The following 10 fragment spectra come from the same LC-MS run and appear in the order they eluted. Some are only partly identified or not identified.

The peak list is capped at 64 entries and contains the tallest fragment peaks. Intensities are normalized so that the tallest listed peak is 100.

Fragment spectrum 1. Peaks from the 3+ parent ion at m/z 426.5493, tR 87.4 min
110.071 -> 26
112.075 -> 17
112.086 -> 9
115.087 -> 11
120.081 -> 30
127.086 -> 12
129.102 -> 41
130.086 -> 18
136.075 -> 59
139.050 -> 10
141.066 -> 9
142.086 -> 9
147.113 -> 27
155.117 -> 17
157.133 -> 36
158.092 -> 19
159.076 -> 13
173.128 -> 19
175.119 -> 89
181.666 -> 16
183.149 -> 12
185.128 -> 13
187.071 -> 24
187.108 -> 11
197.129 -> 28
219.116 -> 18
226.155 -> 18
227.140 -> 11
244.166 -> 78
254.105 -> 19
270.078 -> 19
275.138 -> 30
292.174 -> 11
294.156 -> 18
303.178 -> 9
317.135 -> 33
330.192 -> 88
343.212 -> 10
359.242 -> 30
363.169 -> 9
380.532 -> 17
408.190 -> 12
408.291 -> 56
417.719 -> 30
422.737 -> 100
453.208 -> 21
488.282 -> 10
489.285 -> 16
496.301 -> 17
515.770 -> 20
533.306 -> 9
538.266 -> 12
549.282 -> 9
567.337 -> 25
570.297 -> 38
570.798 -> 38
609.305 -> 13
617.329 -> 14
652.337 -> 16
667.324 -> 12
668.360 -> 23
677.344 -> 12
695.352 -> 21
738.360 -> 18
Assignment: M(+15.99)VADAREEAIR picked at isotope +1 - near certain
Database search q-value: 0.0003
From protein: Uncharacterized protein Rv2927c (Rv2927c, P9WL15)
Observed mass: 1276.626 Da (M+1 peak)
Labelled peaks:
* 112.086 = imm R-17
* 158.092 = y(1)-17
* 175.119 = y(1)
* 219.116 = a(2)
* 359.242 = y(3)
* 422.737 = y(7)^2+
* 488.282 = y(4)
* 515.770 = y(9)^2+
* 617.329 = y(5)

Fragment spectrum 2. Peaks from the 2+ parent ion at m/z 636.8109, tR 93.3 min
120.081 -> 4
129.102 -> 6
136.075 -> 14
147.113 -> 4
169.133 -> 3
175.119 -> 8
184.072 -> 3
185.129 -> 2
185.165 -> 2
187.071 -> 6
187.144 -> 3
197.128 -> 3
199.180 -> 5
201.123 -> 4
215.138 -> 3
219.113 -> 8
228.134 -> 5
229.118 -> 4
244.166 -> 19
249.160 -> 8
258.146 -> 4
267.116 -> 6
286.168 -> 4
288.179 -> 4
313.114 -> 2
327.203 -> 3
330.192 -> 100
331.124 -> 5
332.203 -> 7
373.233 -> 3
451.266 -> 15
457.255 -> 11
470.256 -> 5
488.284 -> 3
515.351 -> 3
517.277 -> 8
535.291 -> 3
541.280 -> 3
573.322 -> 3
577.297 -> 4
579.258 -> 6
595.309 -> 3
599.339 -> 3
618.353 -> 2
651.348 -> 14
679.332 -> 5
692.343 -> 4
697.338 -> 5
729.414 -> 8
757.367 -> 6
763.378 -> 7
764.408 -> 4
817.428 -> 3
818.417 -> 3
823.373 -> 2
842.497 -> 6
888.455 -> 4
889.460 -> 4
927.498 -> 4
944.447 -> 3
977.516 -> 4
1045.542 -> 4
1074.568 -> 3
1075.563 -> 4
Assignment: YMTIAIGC(+57.02)TGGK picked at isotope +1 - likely
Observed mass: 1271.607 Da (M+1 peak)
Labelled peaks:
* 129.102 = y(1)-18
* 136.075 = imm Y
* 147.113 = y(1)
* 267.116 = a(2)
* 579.258 = y(6)
* 692.343 = y(7)
* 763.378 = y(8)
* 977.516 = y(10)

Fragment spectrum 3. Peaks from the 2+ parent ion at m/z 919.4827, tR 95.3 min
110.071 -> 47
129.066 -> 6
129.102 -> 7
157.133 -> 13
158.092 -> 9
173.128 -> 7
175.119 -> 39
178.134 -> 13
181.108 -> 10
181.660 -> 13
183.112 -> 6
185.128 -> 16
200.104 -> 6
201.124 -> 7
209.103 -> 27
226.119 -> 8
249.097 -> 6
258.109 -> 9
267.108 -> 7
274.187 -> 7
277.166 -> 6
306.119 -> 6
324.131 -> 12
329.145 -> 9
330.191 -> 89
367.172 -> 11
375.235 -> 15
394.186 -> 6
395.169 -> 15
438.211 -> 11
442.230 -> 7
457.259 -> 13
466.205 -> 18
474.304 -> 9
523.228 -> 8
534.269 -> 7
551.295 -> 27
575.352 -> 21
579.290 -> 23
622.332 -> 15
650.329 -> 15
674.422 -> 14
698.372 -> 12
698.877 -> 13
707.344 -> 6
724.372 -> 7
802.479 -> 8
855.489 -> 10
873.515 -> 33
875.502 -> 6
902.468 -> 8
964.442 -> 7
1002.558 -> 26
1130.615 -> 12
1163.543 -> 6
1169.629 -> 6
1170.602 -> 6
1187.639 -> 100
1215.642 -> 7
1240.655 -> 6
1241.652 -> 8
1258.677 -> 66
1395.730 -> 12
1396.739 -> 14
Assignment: LAAGEHAGQEAQVTVTVR picked at isotope +1 - near certain
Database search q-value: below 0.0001
From protein: Trigger factor (tig, P9WG55)
Observed mass: 1836.951 Da (M+1 peak)
Labelled peaks:
* 110.071 = imm H
* 129.066 = internal AG
* 157.133 = a(2)
* 158.092 = y(1)-17
* 173.128 = internal VT-28
* 175.119 = y(1)
* 181.108 = internal HA-28
* 183.112 = internal VT-18
* 185.128 = b(2)
* 200.104 = internal AQ
* 201.124 = internal VT
* 209.103 = internal HA
* 249.097 = internal EH-18
* 258.109 = internal QE
* 267.108 = internal EH
* 274.187 = y(2)
* 306.119 = internal GEH-18
* 324.131 = internal GEH
* 329.145 = internal QEA
* 375.235 = y(3)
* 394.186 = internal HAGQ
* 395.169 = internal AGEH
* 442.230 = b(5)
* 474.304 = y(4)
* 551.295 = a(6)
* 575.352 = y(5)
* 579.290 = b(6)
* 622.332 = a(7)
* 650.329 = b(7)
* 674.422 = y(6)
* 698.372 = y(13)^2+
* 698.877 = y(13)^2+ isotope
* 707.344 = b(8)
* 802.479 = y(7)
* 873.515 = y(8)
* 964.442 = b(10)
* 1002.558 = y(9)
* 1130.615 = y(10)
* 1163.543 = b(12)
* 1169.629 = y(11)-18
* 1170.602 = y(11)-17
* 1187.639 = y(11)
* 1240.655 = y(12)-18
* 1241.652 = y(12)-17
* 1258.677 = y(12)
* 1395.730 = y(13)
* 1396.739 = y(13) isotope

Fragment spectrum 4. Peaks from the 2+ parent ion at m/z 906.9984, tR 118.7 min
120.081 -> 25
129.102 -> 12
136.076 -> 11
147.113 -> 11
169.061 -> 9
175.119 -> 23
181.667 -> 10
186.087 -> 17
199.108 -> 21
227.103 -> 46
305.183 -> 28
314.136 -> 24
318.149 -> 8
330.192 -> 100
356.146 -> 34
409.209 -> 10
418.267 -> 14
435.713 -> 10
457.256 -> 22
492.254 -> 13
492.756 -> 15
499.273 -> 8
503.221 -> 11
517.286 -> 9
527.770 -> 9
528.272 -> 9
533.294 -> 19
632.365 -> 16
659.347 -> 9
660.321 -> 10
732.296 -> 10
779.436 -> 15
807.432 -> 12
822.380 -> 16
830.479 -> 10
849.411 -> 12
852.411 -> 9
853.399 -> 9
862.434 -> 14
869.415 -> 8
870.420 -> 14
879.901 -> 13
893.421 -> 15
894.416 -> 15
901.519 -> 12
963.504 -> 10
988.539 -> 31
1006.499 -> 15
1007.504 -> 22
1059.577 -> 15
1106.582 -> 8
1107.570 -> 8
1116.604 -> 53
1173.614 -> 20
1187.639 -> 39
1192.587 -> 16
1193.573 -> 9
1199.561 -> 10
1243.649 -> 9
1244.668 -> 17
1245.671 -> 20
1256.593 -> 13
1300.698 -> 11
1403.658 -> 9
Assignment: VVPESLAGASAAIEAVTAR picked at isotope +1 - near certain
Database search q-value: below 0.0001
From protein: PE family immunomodulator PE15 (PE15, P9WIH1)
Observed mass: 1811.982 Da (M+1 peak)
Labelled peaks:
* 175.119 = y(1)
* 807.432 = y(17)^2+
* 830.479 = y(8)
* 901.519 = y(9)
* 988.539 = y(10)
* 1059.577 = y(11)
* 1116.604 = y(12)
* 1187.639 = y(13)
* 1300.698 = y(14)

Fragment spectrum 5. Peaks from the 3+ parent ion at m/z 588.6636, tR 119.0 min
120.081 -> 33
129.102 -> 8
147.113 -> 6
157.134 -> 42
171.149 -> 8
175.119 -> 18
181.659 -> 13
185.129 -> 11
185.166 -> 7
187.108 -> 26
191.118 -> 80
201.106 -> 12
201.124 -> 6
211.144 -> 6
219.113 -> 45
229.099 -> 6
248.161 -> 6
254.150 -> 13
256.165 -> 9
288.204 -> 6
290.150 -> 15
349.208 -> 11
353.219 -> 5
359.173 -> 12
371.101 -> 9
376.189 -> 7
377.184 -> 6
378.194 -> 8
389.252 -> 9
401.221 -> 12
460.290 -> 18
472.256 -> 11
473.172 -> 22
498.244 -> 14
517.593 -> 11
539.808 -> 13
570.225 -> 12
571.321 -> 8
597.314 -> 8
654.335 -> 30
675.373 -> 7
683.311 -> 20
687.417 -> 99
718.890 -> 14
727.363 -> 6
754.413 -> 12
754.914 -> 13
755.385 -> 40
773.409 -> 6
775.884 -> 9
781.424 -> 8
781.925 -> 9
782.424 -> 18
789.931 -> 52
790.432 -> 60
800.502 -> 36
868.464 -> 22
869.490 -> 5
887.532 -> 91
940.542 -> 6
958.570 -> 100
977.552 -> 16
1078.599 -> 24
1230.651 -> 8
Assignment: AIAASGVAREELFVTTK picked at isotope +1 - very likely
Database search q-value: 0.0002
From protein: Aldo-keto reductase Rv2971 (Rv2971, P9WQA5)
Observed mass: 1762.969 Da (M+1 peak)
Labelled peaks:
* 120.081 = imm F
* 129.102 = y(1)-18
* 147.113 = y(1)
* 157.134 = a(2)
* 185.129 = b(2)
* 248.161 = y(2)
* 256.165 = b(3)
* 349.208 = y(3)
* 675.373 = y(12)^2+
* 718.890 = y(13)^2+
* 754.413 = y(14)^2+
* 754.914 = y(14)^2+ isotope
* 781.424 = y(15)-17^2+
* 781.925 = y(15)-17^2+ isotope
* 789.931 = y(15)^2+
* 790.432 = y(15)^2+ isotope

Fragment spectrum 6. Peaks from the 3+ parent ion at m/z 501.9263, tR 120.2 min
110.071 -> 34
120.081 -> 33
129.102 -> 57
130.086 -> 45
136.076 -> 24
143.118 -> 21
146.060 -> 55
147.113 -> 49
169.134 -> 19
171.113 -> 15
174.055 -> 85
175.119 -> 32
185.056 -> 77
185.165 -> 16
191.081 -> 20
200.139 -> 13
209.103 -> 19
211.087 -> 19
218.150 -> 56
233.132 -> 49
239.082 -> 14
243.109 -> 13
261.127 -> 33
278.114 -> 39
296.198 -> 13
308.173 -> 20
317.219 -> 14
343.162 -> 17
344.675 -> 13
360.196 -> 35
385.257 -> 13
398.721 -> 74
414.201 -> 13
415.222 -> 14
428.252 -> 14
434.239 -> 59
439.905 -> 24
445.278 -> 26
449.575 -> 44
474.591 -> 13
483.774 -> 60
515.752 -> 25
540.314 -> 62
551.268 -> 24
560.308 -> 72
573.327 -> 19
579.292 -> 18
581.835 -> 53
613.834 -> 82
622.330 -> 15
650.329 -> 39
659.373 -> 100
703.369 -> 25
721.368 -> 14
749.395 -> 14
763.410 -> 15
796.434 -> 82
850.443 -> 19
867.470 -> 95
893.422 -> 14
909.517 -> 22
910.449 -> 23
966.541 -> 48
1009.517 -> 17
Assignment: SW(+3.99)M(+15.99)LVAHVDQVAK - very likely
Error: +1.3 ppm
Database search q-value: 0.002
From protein: Possible dioxygenase (Rv3161c, O53311)
Observed mass: 1502.757 Da
Labelled peaks:
* 110.071 = imm H
* 129.102 = y(1)-18
* 130.086 = y(1)-17
* 143.118 = internal VA-28
* 147.113 = y(1)
* 171.113 = internal VA
* 200.139 = y(2)-18
* 209.103 = internal AH
* 218.150 = y(2)
* 233.132 = internal M(+15.99)L-28
* 261.127 = internal M(+15.99)L
* 278.114 = b(2)
* 308.173 = internal VAH
* 317.219 = y(3)
* 343.162 = internal VDQ
* 360.196 = internal M(+15.99)LV
* 398.721 = y(7)^2+
* 414.201 = b(7)-18^2+
* 428.252 = y(4)-17
* 434.239 = y(8)^2+
* 445.278 = y(4)
* 483.774 = y(9)^2+
* 540.314 = y(10)^2+
* 560.308 = y(5)
* 581.835 = y(11)-64^2+
* 613.834 = y(11)^2+
* 659.373 = y(6)
* 796.434 = y(7)
* 850.443 = y(8)-17
* 867.470 = y(8)
* 966.541 = y(9)

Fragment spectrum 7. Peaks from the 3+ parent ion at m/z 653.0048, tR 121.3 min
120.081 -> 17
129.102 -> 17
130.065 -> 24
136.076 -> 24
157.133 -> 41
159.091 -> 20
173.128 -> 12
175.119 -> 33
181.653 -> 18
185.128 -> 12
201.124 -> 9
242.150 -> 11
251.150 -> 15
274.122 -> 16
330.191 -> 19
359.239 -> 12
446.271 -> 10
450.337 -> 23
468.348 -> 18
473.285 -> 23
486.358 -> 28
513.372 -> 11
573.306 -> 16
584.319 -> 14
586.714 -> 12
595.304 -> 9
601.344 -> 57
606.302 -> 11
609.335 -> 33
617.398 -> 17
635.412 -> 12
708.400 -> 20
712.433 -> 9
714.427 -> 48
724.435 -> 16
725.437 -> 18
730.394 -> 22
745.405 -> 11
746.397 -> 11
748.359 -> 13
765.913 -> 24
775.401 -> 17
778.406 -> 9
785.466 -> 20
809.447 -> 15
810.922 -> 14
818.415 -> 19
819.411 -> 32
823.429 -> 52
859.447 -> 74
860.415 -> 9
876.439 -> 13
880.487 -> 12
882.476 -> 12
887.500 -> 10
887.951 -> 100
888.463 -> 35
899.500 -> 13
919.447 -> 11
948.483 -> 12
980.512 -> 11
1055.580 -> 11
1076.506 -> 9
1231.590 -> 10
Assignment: AIRPSYGMAEATVYVATR picked at isotope +1 - near certain
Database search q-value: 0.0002
From protein: Putative fatty-acid--CoA ligase fadD25 (fadD25, P9WQ45)
Observed mass: 1955.993 Da (M+1 peak)
Labelled peaks:
* 136.076 = imm Y
* 157.133 = a(2)
* 175.119 = y(1)
* 185.128 = b(2)
* 446.271 = y(4)
* 606.302 = y(11)^2+
* 609.335 = y(5)
* 708.400 = y(6)
* 745.405 = b(7)
* 809.447 = y(7)
* 876.439 = b(8)
* 880.487 = y(8)
* 1076.506 = b(10)
* 1231.590 = b(12)-17

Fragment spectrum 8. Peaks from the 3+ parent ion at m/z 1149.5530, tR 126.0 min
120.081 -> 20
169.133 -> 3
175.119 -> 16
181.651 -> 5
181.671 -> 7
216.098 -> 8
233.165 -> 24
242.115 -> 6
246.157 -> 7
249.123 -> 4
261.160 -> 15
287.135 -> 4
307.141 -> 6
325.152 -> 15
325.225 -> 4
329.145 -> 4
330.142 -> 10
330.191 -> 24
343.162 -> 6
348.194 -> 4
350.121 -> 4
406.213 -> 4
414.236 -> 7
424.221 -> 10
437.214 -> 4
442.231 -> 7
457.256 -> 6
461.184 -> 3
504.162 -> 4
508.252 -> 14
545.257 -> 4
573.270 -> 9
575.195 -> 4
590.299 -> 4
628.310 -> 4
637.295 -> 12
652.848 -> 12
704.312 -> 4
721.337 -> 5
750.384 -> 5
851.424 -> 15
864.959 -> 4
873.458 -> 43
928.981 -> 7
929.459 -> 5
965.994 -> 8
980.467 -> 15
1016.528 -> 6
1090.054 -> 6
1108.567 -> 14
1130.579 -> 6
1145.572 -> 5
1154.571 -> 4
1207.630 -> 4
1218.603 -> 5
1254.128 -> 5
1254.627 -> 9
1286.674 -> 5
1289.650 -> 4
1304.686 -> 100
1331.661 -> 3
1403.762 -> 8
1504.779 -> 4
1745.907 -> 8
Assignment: FLSQNMM(+15.99)AAEQFTGQPGSTVPVKETIEAFDR picked at isotope +1 - near certain
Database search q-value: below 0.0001
From protein: ATP synthase subunit beta (atpD, P9WPU5)
Observed mass: 3445.637 Da (M+1 peak)
Labelled peaks:
* 120.081 = imm F
* 175.119 = y(1)
* 216.098 = internal SQ
* 233.165 = a(2)
* 242.115 = internal PGS
* 249.123 = internal FT
* 261.160 = b(2)
* 287.135 = internal TGQ
* 325.225 = internal PVK
* 329.145 = internal AEQ
* 330.142 = internal SQN
* 343.162 = internal PGST
* 348.194 = b(3)
* 350.121 = internal MM(+15.99)A
* 437.214 = y(3)
* 442.231 = internal PGSTV
* 461.184 = internal SQNM
* 508.252 = y(4)
* 573.270 = b(5)-17
* 590.299 = b(5)
* 637.295 = y(5)
* 652.848 = y(11)^2+
* 704.312 = b(6)-17
* 721.337 = b(6)
* 750.384 = y(6)
* 851.424 = y(7)
* 864.959 = y(16)-17^2+
* 873.458 = y(16)^2+
* 928.981 = y(17)-17^2+
* 965.994 = y(18)^2+
* 980.467 = y(8)
* 1016.528 = y(19)^2+
* 1090.054 = y(20)^2+
* 1108.567 = y(9)
* 1145.572 = y(21)-17^2+
* 1207.630 = y(10)
* 1218.603 = y(22)^2+
* 1254.128 = y(23)^2+
* 1254.627 = y(23)^2+ isotope
* 1286.674 = y(11)-18
* 1289.650 = y(24)^2+
* 1304.686 = y(11)
* 1403.762 = y(12)
* 1504.779 = y(13)
* 1745.907 = y(16)

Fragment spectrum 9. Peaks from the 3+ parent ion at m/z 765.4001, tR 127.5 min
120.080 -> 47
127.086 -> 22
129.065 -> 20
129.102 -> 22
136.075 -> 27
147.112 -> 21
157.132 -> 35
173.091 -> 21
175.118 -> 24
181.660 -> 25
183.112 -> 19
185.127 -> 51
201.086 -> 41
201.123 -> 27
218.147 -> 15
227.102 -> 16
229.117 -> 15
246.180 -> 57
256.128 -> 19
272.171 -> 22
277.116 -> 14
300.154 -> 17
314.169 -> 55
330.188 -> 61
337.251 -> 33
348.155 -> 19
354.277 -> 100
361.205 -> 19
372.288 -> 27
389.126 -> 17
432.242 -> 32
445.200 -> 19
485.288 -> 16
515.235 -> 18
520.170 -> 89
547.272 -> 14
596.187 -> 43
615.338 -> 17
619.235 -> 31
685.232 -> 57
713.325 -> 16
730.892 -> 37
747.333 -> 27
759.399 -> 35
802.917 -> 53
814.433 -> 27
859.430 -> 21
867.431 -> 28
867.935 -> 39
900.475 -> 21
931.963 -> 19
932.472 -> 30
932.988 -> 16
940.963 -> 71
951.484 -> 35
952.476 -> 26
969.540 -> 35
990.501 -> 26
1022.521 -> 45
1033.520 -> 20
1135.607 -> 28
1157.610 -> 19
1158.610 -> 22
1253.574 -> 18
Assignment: LAEVFESGPEVLAHNVETVPR picked at isotope +1 - near certain
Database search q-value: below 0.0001
From protein: Lipoyl synthase (lipA, P9WK91)
Observed mass: 2293.178 Da (M+1 peak)
Labelled peaks:
* 120.080 = imm F
* 157.132 = a(2)
* 175.118 = y(1)
* 185.127 = b(2)
* 272.171 = y(2)
* 300.154 = internal AEV
* 314.169 = b(3)
* 730.892 = y(13)^2+
* 759.399 = y(14)^2+
* 802.917 = y(15)^2+
* 814.433 = y(7)
* 867.431 = y(16)^2+
* 867.935 = y(16)^2+ isotope
* 931.963 = y(17)-18^2+
* 932.472 = y(17)-17^2+
* 940.963 = y(17)^2+
* 951.484 = y(8)
* 990.501 = y(18)^2+
* 1022.521 = y(9)
* 1135.607 = y(10)

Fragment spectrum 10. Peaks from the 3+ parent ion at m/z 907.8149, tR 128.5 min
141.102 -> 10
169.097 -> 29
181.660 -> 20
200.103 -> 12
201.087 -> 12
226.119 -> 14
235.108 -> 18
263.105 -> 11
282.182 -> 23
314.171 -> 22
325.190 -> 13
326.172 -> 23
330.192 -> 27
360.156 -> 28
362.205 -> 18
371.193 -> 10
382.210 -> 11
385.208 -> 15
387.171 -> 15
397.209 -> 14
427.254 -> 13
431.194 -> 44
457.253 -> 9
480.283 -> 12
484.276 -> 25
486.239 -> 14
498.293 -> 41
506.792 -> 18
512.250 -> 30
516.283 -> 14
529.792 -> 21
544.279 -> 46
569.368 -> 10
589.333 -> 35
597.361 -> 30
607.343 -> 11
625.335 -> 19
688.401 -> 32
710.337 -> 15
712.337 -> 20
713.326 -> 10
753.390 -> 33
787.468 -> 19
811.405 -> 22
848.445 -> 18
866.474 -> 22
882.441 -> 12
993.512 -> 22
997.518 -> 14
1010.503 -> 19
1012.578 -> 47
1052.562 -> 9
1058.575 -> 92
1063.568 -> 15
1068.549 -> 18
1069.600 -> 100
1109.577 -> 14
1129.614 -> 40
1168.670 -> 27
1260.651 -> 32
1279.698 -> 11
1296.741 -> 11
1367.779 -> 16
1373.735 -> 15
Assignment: DFPALPLDPSAMVAQVGPQVVNINTK - near certain
Error: +0.8 ppm
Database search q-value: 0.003
From protein: Serine protease, putative (MT0133, L7N4F0)
Observed mass: 2720.423 Da
Labelled peaks:
* 235.108 = a(2)
* 263.105 = b(2)
* 282.182 = internal PAL
* 325.190 = internal PQV
* 326.172 = internal PLD
* 360.156 = b(3)
* 362.205 = y(3)
* 382.210 = internal QVGP
* 387.171 = internal PSAM
* 431.194 = b(4)
* 486.239 = internal PSAMV
* 506.792 = y(9)^2+
* 516.283 = a(5)
* 544.279 = b(5)
* 589.333 = y(5)
* 607.343 = internal PALPLD
* 688.401 = y(6)
* 787.468 = y(7)
* 1012.578 = y(9)
* 1052.562 = y(10)-17
* 1069.600 = y(10)
* 1168.670 = y(11)
* 1279.698 = y(12)-17
* 1296.741 = y(12)
* 1367.779 = y(13)

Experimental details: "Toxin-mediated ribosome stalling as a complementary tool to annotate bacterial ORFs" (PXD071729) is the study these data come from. Origin (species): Mycobacterium tuberculosis H37Rv. Digestion of the proteins employed trypsin. Note that the instrument was Orbitrap Eclipse.